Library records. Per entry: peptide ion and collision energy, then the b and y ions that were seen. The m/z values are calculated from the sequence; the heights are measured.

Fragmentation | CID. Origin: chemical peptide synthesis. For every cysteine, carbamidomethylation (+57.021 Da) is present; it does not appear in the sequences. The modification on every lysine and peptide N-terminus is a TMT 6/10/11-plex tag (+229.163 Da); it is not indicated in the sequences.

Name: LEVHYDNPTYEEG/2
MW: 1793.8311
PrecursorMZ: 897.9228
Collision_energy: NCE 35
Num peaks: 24
343.254 20 b1
472.297 100 b2
493.761 40 b6²⁺
497.188 20 y4
550.782 200 b7²⁺
571.365 120 b3
598.235 10 y5
599.309 130 b8²⁺
649.833 220 b9²⁺
695.288 250 y6
708.424 370 b4
731.364 210 b10²⁺
795.885 999 b11²⁺
809.331 60 y7
860.407 889 b12²⁺
871.488 130 b5
986.514 340 b6
1087.422 30 y9
1100.557 629 b7
1197.610 10 b8
1224.480 40 y10
1298.658 50 b9
1323.549 20 y11
1461.721 20 b10

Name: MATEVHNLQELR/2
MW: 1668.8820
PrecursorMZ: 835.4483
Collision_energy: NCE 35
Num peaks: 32
288.203 260 y2
361.211 330 b1
417.246 70 y3
432.248 230 b2
449.736 90 b6²⁺
455.249 20 y7²⁺
504.783 50 y8²⁺
506.758 290 b7²⁺
533.295 180 b3
545.304 150 y4
563.300 240 b8²⁺
569.304 30 y9²⁺
619.828 90 y10²⁺
627.329 240 b9²⁺
655.347 20 y11²⁺
658.388 170 y5
662.338 909 b4
691.850 400 b10²⁺
748.392 300 b11²⁺
761.406 709 b5
772.431 559 y6
898.465 360 b6
909.490 999 y7
1008.559 759 y8
1012.508 280 b7
1125.592 140 b8
1137.601 320 y9
1238.649 310 y10
1253.651 130 b9
1309.686 609 y11
1382.694 340 b10
1495.778 220 b11

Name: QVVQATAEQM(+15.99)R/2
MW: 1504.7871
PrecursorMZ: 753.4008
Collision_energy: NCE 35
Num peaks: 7
358.229 999 b1
457.297 999 b2
556.366 500 b3
684.424 500 b4
1049.504 500 y9
1056.589 999 b8
1148.573 500 y10

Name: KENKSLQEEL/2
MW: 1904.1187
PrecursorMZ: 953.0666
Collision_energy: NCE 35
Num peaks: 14
587.428 130 b1
637.905 180 b5²⁺
694.447 270 b6²⁺
716.471 190 b2
758.477 819 b7²⁺
822.998 769 b8²⁺
830.514 80 b3
887.519 999 b9²⁺
1075.620 70 y7
1187.771 50 b4
1189.663 170 y8
1274.804 20 b5
1318.705 110 y9
1387.888 40 b6

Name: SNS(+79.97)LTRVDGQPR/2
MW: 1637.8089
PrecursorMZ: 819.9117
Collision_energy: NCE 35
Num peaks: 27
272.172 30 y2
400.230 10 y3
414.228 10 y7²⁺
431.245 70 b2
457.252 999 y4
484.742 10 b6²⁺
521.294 10 y9²⁺
534.276 20 b7²⁺
572.279 60 y5
598.244 30 b3
604.793 20 y10²⁺
620.300 40 b9²⁺
671.347 40 y6
684.330 30 b10²⁺
711.328 20 b4
732.856 50 b11²⁺
812.375 20 b5
827.448 20 y7
928.496 20 y8
968.476 30 b6
1041.580 40 y9
1067.545 50 b7
1182.572 529 b8
1208.578 20 y10
1322.621 10 y11
1367.652 50 b10
1464.705 30 b11

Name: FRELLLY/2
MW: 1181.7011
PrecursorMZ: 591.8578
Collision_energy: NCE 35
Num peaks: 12
182.081 30 y1
295.165 60 y2
377.239 10 b1
388.237 100 b4²⁺
444.779 460 b5²⁺
501.321 999 b6²⁺
533.340 10 b2
662.382 20 b3
775.466 30 b4
806.477 10 y6
888.550 170 b5
1001.635 70 b6

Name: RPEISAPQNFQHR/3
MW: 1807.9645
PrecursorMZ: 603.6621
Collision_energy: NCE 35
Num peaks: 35
175.119 178 y1
220.622 71 y3²⁺
294.156 36 y4²⁺
306.687 392 b3²⁺
312.178 143 y2
351.178 36 y5²⁺
363.229 143 b4²⁺
386.271 143 b1
406.745 642 b5²⁺
415.207 71 y6²⁺
440.236 250 y3
442.264 606 b6²⁺
463.733 749 y7²⁺
483.324 143 b2
490.790 321 b7²⁺
499.252 285 y8²⁺
554.819 642 b8²⁺
587.305 999 y4
611.841 392 b9²⁺
612.367 392 b3
663.831 107 y11²⁺
685.375 321 b10²⁺
701.348 606 y5
712.357 178 y12²⁺
725.451 143 b4
749.404 856 b11²⁺
812.483 214 b5
817.934 714 b12²⁺
829.406 214 y6
883.520 571 b6
926.459 714 y7
997.496 71 y8
1084.528 71 y9
1108.631 36 b8
1197.612 36 y10

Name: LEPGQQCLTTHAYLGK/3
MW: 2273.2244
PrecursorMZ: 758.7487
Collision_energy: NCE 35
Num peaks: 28
343.254 111 b1
376.276 296 y1
433.297 444 y2
459.274 111 y6²⁺
472.297 370 b2
509.798 74 y7²⁺
546.381 481 y3
560.322 111 y8²⁺
626.371 37 b4
696.879 111 y10²⁺
709.445 888 y4
747.882 259 b11²⁺
780.482 592 y5
783.401 777 b12²⁺
824.938 37 y12²⁺
864.932 629 b13²⁺
882.488 111 b6
901.975 518 y14²⁺
917.541 222 y6
921.474 999 b14²⁺
949.985 74 b15²⁺
966.496 185 y15²⁺
1018.588 74 y7
1042.519 111 b7
1119.636 74 y8
1155.603 111 b8
1256.651 111 b9
1357.698 185 b10

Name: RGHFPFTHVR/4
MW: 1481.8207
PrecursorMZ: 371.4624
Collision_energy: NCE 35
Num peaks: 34
175.119 210 y1
193.639 30 b1²⁺
206.127 330 y3²⁺
222.150 20 b2²⁺
243.145 130 b4³⁺
252.810 20 y6³⁺
256.651 90 y4²⁺
274.187 509 y2
275.496 130 b5³⁺
290.679 140 b3²⁺
301.833 30 y7³⁺
324.519 70 b6³⁺
330.185 60 y5²⁺
347.519 60 y8³⁺
358.201 539 b7³⁺
364.214 999 b4²⁺
366.526 160 y9³⁺
378.711 90 y6²⁺
386.271 20 b1
403.887 110 b8³⁺
411.246 779 y3
412.740 240 b5²⁺
436.910 90 b9³⁺
443.293 160 b2
452.245 60 y7²⁺
486.274 999 b6²⁺
512.294 280 y4
520.775 10 y8²⁺
536.798 310 b7²⁺
580.352 10 b3
605.328 40 b8²⁺
659.362 30 y5
727.420 20 b4
756.415 10 y6

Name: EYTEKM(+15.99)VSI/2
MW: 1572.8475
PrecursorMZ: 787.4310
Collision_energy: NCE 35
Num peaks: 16
359.213 266 b1
522.276 170 b2
526.797 11 y7²⁺
555.316 542 b5²⁺
608.328 21 y8²⁺
623.324 128 b3
628.833 776 b6²⁺
678.368 999 b7²⁺
721.884 839 b8²⁺
752.366 383 b4
822.496 213 y5
951.538 85 y6
1052.586 128 y7
1109.624 64 b5
1215.649 191 y8
1355.728 159 b7

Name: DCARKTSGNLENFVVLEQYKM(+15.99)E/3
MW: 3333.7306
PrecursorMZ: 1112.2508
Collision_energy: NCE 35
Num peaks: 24
345.197 50 b1
652.354 50 y3
724.888 100 b9²⁺
781.430 100 b10²⁺
815.417 100 y4
845.951 400 b11²⁺
902.972 400 b12²⁺
943.476 100 y5
943.992 50 y13²⁺
976.507 999 b13²⁺
1026.041 450 b14²⁺
1029.524 50 y15²⁺
1072.518 200 y6
1075.575 699 b15²⁺
1123.564 100 y17²⁺
1132.117 250 b16²⁺
1185.602 150 y7
1196.638 450 b17²⁺
1260.668 300 b18²⁺
1284.671 150 y8
1342.199 100 b19²⁺
1383.739 50 y9
1495.778 50 y21²⁺
1644.850 50 y11

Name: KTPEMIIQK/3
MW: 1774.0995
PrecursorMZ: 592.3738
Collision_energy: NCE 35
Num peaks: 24
294.218 37 b1²⁺
309.213 25 y3²⁺
344.742 173 b2²⁺
376.276 296 y1
431.275 25 y5²⁺
457.789 542 b4²⁺
504.334 493 y2
523.309 777 b5²⁺
544.323 74 y7²⁺
579.852 999 b6²⁺
587.428 123 b1
617.418 456 y3
636.393 518 b7²⁺
688.476 49 b2
700.423 333 b8²⁺
730.502 148 y4
861.543 148 y5
914.571 25 b4
990.586 12 y6
1045.612 25 b5
1087.638 99 y7
1158.696 49 b6
1188.686 25 y8
1271.780 12 b7

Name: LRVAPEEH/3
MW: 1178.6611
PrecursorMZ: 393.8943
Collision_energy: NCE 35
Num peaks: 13
156.077 140 y1
250.181 50 b2²⁺
256.111 20 y4²⁺
285.119 50 y2
299.716 20 b3²⁺
335.234 20 b4²⁺
343.254 10 b1
383.760 30 b5²⁺
448.282 639 b6²⁺
499.355 110 b2
511.215 30 y4
512.803 999 b7²⁺
582.252 10 y5